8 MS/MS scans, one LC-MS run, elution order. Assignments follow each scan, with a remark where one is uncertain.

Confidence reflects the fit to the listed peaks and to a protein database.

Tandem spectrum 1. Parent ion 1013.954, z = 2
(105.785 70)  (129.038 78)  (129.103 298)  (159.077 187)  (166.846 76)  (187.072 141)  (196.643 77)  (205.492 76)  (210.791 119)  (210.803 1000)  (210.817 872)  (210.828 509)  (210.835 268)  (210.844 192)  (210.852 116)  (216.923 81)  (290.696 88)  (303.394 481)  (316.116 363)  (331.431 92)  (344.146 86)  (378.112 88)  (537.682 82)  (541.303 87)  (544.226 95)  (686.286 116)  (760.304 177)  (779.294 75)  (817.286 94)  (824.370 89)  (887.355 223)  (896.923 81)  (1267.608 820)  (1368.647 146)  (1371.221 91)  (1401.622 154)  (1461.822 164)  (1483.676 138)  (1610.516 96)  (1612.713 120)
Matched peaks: [(129.103, "y1-H2O"), (159.077, "a2"), (187.072, "b2"), (316.116, "b3"), (344.146, "int VED"), (544.226, "b5"), (686.286, "y5"), (760.304, "b7"), (887.355, "y7"), (1267.608, "y11"), (1368.647, "y12"), (1483.676, "y13"), (1612.713, "y14")]
Likeliest peptide: N(deam)AEVEDTPALVNSSC(cam)YEK [0.85]
Calculated monoisotopic mass: 2025.8837 Da
Explained intensity: 35%
Taxon: Drosophila melanogaster

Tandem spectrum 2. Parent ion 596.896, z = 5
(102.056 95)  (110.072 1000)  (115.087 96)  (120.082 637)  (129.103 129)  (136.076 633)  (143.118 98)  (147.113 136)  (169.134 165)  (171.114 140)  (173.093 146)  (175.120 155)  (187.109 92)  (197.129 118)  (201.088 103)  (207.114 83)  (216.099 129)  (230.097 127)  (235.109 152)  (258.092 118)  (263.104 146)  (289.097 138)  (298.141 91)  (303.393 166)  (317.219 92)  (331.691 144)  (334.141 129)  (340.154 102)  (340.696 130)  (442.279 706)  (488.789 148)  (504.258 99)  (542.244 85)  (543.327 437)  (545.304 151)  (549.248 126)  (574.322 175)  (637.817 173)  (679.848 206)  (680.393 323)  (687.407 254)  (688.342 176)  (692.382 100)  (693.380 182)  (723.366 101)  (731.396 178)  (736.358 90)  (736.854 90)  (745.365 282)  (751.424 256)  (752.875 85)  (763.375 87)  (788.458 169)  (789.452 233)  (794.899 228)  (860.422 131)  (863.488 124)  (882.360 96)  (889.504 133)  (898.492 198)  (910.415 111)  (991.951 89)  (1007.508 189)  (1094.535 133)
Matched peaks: [(102.056, "E immonium"), (110.072, "H immonium"), (120.082, "F immonium"), (136.076, "Y immonium"), (143.118, "int AV-CO"), (169.134, "a2"), (171.114, "int AV"), (173.093, "int EA-CO"), (175.120, "y1"), (197.129, "b2"), (201.088, "int EA"), (207.114, "int AY-CO"), (216.099, "int SQ"), (230.097, "int PC(cam)-CO"), (235.109, "int AY"), (258.092, "int PC(cam)"), (289.097, "int C(cam)GA"), (298.141, "int PEA"), (331.691, "y6-H2O++"), (340.696, "y6++"), (442.279, "y4"), (542.244, "int PC(cam)GAVG"), (543.327, "y5"), (679.848, "y12++"), (680.393, "y6"), (723.366, "y13++"), (751.424, "y7"), (898.492, "y8")]
Likeliest peptide: VPC(cam)GAVGHGALYHSQSPEAYFAHTPGLR selected as M+1 [0.90]
Calculated monoisotopic mass: 2978.4246 Da
Explained intensity: 57%

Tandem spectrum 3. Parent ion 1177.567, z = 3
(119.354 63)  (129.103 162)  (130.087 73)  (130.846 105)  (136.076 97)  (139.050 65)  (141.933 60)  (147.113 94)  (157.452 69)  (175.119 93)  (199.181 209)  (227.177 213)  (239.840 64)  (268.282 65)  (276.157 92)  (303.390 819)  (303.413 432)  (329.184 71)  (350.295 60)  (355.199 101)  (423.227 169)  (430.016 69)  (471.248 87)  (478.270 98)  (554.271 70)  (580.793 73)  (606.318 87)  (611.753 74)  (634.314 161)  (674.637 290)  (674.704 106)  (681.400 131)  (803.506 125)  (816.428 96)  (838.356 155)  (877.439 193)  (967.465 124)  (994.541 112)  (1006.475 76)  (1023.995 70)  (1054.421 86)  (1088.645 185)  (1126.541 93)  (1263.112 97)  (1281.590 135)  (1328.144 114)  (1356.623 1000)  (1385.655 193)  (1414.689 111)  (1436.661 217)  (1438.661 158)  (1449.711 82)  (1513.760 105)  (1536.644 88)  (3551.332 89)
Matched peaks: [(129.103, "y1-H2O"), (130.087, "y1-NH3"), (136.076, "Y immonium"), (147.113, "y1"), (199.181, "a2"), (227.177, "b2"), (276.157, "y2"), (423.227, "y3"), (471.248, "b4"), (554.271, "y4"), (606.318, "a5"), (634.314, "b5"), (877.439, "b7"), (967.465, "y8"), (1006.475, "b8"), (1023.995, "b18++"), (1263.112, "y22++"), (1356.623, "y11"), (1414.689, "b12"), (1513.760, "b13")]
Likeliest peptide: LLEDYKN(deam)EHGTIVGYQNAKPYEGENLMFEK [0.90]
Calculated monoisotopic mass: 3529.6712 Da
Explained intensity: 40%
Taxon: Drosophila melanogaster

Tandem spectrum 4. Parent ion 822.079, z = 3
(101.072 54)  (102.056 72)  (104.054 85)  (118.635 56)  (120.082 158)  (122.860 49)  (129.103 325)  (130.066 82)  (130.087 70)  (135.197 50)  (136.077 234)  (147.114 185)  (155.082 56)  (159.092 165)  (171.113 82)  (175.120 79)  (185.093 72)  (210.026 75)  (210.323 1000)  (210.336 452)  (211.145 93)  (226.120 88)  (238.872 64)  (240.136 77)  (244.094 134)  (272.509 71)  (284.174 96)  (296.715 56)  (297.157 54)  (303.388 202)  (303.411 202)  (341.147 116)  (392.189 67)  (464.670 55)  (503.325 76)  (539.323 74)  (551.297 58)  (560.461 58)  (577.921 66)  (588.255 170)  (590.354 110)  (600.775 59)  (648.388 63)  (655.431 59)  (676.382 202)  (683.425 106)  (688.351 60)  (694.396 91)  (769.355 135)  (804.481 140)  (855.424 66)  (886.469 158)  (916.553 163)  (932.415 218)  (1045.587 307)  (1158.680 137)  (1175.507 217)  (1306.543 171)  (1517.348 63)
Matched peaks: [(102.056, "E immonium"), (104.054, "M immonium"), (129.103, "y1-H2O"), (130.087, "y1-NH3"), (136.077, "Y immonium"), (147.114, "y1"), (244.094, "int EGG"), (503.325, "y4"), (588.255, "b10++"), (590.354, "y5"), (769.355, "b7"), (916.553, "y9"), (932.415, "b8"), (1045.587, "y10"), (1158.680, "y11"), (1175.507, "b10"), (1306.543, "b11")]
Likeliest peptide: TREGN(-nh3)DLYNEMIEGGVISLKDK [0.35]

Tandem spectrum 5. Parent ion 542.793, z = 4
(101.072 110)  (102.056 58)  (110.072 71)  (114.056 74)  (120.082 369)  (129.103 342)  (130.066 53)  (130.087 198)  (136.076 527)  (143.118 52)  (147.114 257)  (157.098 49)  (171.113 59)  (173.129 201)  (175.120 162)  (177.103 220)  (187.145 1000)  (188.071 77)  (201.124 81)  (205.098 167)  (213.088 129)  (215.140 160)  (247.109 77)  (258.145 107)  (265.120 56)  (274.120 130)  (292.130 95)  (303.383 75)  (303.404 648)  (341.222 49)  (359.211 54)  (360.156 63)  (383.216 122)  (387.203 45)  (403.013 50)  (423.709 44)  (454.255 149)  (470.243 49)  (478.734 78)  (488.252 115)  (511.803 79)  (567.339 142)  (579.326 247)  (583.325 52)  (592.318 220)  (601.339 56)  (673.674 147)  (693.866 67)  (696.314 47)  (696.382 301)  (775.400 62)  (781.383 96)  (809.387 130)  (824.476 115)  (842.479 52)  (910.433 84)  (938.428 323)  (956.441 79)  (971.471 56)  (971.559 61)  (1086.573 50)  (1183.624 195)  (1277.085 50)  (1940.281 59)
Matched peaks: [(102.056, "E immonium"), (110.072, "H immonium"), (120.082, "F immonium"), (136.076, "Y immonium"), (143.118, "int IG-CO"), (171.113, "int IG"), (173.129, "int SI-CO"), (175.120, "y1"), (177.103, "int GF-CO"), (187.145, "a2"), (201.124, "int SI"), (205.098, "int GF"), (213.088, "int PD"), (215.140, "b2"), (247.109, "int YT-H2O"), (258.145, "int KE"), (265.120, "int YT"), (274.120, "int GFS-H2O"), (292.130, "int GFS"), (360.156, "int PDF"), (383.216, "y3"), (454.255, "y4"), (488.252, "b5-H2O"), (567.339, "y5"), (592.318, "y10++"), (601.339, "b6-H2O"), (696.382, "y6"), (824.476, "y7"), (1086.573, "y9"), (1183.624, "y10")]
Likeliest peptide: TIGFSIYTTPDFKEIAAHR selected as M+1 [0.90]
Calculated monoisotopic mass: 2166.1110 Da
Explained intensity: 57%
Taxon: Drosophila melanogaster

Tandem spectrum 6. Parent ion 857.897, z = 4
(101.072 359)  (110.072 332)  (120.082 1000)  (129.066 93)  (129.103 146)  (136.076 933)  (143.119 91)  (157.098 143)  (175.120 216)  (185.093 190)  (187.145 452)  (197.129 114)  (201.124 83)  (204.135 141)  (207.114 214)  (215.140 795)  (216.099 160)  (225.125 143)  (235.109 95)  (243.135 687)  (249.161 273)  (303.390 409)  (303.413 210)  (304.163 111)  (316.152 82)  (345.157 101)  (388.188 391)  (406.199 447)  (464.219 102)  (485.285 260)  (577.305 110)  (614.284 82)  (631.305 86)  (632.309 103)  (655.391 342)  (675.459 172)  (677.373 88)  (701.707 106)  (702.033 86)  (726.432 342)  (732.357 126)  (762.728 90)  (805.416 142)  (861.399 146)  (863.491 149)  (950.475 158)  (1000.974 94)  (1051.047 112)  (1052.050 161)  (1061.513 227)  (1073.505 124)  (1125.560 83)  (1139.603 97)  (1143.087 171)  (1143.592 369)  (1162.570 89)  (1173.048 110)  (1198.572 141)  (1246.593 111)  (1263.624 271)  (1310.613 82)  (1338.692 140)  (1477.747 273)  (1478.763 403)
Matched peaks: [(101.072, "Q immonium"), (110.072, "H immonium"), (120.082, "F immonium"), (136.076, "Y immonium"), (175.120, "y1"), (207.114, "a2"), (235.109, "b2"), (304.163, "y2"), (316.152, "y5++"), (345.157, "b3-H2O"), (614.284, "y15+++"), (631.305, "y5"), (632.309, "y5 iso1"), (732.357, "y6"), (861.399, "y7"), (1061.513, "y9"), (1073.505, "y18++"), (1173.048, "y20++"), (1198.572, "y10"), (1246.593, "y21++"), (1310.613, "y22++")]
Likeliest peptide: FSQSDLEQFAQFTGDHNYIHSLETPTEER selected as M+2 [0.90]
Calculated monoisotopic mass: 3425.5436 Da
Explained intensity: 34%
Taxon: Drosophila melanogaster

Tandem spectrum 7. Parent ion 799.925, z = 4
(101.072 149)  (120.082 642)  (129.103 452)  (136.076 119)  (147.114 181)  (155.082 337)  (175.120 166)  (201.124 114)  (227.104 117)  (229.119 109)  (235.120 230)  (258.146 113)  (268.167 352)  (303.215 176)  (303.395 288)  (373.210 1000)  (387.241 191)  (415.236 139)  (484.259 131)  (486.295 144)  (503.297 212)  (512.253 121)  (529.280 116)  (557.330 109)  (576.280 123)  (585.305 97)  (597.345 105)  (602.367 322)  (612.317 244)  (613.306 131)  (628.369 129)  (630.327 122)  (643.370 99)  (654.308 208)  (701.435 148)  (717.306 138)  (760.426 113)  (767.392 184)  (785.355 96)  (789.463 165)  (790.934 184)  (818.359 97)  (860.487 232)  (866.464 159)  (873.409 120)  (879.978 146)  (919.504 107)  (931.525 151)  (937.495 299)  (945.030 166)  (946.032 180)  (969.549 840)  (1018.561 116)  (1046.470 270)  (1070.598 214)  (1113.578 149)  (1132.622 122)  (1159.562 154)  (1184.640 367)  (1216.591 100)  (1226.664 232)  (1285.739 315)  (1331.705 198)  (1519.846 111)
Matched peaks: [(101.072, "Q immonium"), (120.082, "F immonium"), (175.120, "y1"), (258.146, "int VAS"), (303.215, "y2"), (415.236, "y3-NH3"), (503.297, "y4"), (585.305, "int PVVASM"), (602.367, "y5"), (643.370, "y12++"), (701.435, "y6"), (717.306, "b6"), (760.426, "y14++"), (818.359, "b7"), (879.978, "y16-NH3++"), (919.504, "y8"), (945.030, "y17++"), (1018.561, "y18++"), (1046.470, "b9"), (1132.622, "y20++"), (1159.562, "b10"), (1285.739, "y12"), (1519.846, "y14")]
Likeliest peptide: MPSC(cam)LQTIDLFLQQPHPVVASMVVAEKR selected as M+2 [0.99]
Calculated monoisotopic mass: 3193.6450 Da
Explained intensity: 31%
Taxon: Drosophila melanogaster

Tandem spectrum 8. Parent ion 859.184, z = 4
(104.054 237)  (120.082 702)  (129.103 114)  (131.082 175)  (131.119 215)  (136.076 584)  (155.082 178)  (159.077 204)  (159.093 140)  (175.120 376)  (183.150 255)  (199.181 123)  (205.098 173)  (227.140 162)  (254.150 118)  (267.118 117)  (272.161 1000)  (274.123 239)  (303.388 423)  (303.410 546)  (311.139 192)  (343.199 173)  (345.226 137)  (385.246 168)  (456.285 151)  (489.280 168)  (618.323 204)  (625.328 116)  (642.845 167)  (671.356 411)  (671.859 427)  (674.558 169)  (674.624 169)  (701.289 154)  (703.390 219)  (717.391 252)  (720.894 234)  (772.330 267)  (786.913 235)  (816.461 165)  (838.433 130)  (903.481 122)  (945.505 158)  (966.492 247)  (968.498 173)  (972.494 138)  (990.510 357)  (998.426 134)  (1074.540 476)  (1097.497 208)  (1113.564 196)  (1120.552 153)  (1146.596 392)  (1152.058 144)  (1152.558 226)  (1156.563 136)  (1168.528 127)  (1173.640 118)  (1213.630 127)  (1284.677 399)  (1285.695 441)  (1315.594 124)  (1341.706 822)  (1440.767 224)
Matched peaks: [(104.054, "M immonium"), (120.082, "F immonium"), (131.082, "a2"), (136.076, "Y immonium"), (155.082, "int GP"), (159.077, "b2"), (175.120, "y1"), (254.150, "b3-H2O"), (272.161, "b3"), (311.139, "int FY"), (385.246, "b4"), (456.285, "b5"), (489.280, "y4"), (618.323, "y5"), (642.845, "y11++"), (671.356, "y12++"), (671.859, "y12++ iso1"), (717.391, "y6"), (720.894, "y13++"), (816.461, "y7"), (945.505, "y8"), (1074.540, "y9"), (1156.563, "b11"), (1284.677, "y11"), (1341.706, "y12"), (1440.767, "y13")]
Likeliest peptide: SAILAGDYDHLPEVAFYMVGPIEEVVEKADR [0.99]
Calculated monoisotopic mass: 3432.6912 Da
Explained intensity: 52%
Peptide ends: one end was not made by the enzyme

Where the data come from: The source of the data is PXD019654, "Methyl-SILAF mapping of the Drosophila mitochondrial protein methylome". Species sampled: Drosophila melanogaster. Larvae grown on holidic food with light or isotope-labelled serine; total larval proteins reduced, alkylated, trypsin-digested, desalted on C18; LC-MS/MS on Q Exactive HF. Digestion: trypsin. Ions fragmented via HCD.